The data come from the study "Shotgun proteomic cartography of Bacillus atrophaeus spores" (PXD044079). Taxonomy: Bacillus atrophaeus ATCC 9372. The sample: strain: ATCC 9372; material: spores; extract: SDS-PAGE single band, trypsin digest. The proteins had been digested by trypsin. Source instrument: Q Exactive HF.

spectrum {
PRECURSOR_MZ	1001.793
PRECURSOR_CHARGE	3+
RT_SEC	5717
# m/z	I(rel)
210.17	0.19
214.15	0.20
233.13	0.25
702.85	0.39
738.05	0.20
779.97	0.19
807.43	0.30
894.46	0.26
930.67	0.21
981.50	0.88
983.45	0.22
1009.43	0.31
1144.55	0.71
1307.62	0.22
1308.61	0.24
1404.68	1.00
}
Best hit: QIGQFNHNSPMEESPYYSSYQEIVR
Match probability: 90%
Molecular formula: C132H191N35O44S
Intensity explained: 73%
Bonds covered: 6 of 24
Precursor neutral mass: 3002.357 Da
Residues whose order the peaks leave open: Q1-S14, Y20-R25
Assigned peaks:
214.15  a2
702.85  y11^2
807.43  y6
894.46  y7
981.50  y8
1144.55  y9
1307.62  y10
1308.61  y10+i
1404.68  y11